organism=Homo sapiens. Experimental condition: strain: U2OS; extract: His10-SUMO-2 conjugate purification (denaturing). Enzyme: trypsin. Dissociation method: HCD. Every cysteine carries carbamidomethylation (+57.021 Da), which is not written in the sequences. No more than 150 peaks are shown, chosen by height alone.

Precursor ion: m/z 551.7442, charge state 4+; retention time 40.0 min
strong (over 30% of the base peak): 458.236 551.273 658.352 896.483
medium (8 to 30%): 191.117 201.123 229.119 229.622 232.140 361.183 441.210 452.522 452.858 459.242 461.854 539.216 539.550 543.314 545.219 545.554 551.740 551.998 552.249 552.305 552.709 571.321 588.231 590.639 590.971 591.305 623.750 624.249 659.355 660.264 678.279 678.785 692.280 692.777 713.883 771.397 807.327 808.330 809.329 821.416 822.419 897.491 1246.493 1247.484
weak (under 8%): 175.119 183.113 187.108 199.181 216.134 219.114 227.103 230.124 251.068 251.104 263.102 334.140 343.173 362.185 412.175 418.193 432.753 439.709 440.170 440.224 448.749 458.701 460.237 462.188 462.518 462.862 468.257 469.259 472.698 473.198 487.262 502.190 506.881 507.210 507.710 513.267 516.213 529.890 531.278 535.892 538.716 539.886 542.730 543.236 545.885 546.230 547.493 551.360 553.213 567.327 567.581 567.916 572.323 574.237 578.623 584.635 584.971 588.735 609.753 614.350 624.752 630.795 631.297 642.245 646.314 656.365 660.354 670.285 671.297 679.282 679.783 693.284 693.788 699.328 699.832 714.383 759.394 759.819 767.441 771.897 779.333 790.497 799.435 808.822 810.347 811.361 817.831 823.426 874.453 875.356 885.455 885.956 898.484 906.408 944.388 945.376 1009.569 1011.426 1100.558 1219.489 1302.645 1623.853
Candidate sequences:
#1 DDRDASFHCAAHYSLPEGR (very strong, 99%)
Mods: only the fixed ones; Molecular formula: C92H134N30O32S; Calculated monoisotopic mass: 2202.9501 Da; Precursor error: -1.1 ppm; Explained intensity: 50%; Bond coverage: 14 of 18; Source protein: Basal cell adhesion molecule (BCAM, P50895); Residues: 229-247; Organism: Homo sapiens
Fragment ions: 458.236 -> y4, 658.352 -> y6, 692.280 -> b12++, 571.321 -> y5, 232.140 -> y2, 623.750 -> b11++, 659.355 -> y6 iso1, 807.327 -> b7, 821.416 -> y7, 459.242 -> y4 iso1, 692.777 -> b12++ iso1, 624.249 -> b11++ iso1, 588.231 -> b10++, 229.622 -> y4++, 1246.493 -> b11, 545.219 -> b14+++, 545.554 -> b14+++ iso1, 808.330 -> b7 iso1, 822.419 -> y7 iso1, 660.264 -> b6, 461.854 -> b12+++, 201.123 -> int SL, 441.210 -> y4-NH3, 361.183 -> y3, 809.329 -> b7 iso2, 779.333 -> a7, 175.119 -> y1, 631.297 -> y11++ iso1, 588.735 -> b10++ iso1, 462.188 -> b12+++ iso1, 630.795 -> y11++, 693.284 -> b12++ iso2, 624.752 -> b11++ iso2, 944.388 -> b8, 572.323 -> y5 iso1, 227.103 -> int PE, 502.190 -> b4, 545.885 -> b14+++ iso2, 547.493 -> parent-NH3++++, 183.113 -> int SL-H2O, 660.354 -> y6 iso2, 440.170 -> int HCAA, 699.832 -> y12++ iso1, 251.104 -> int YS, 472.698 -> b8++, 516.213 -> b13+++, 699.328 -> y12++, 473.198 -> b8++ iso1, 1100.558 -> y10, 642.245 -> b6-H2O, 230.124 -> y4++ iso1, 693.788 -> b12++ iso3, 440.224 -> y4-H2O, 823.426 -> y7 iso2, 343.173 -> y3-H2O, 362.185 -> y3 iso1
Apparently also in the isolation window: AFDVPDAEAREHPTVVPSHK (4+, m/z 551.28): 219.114 -> b2, 334.140 -> b3, 468.257 -> y4, 567.327 -> y5, 767.441 -> y7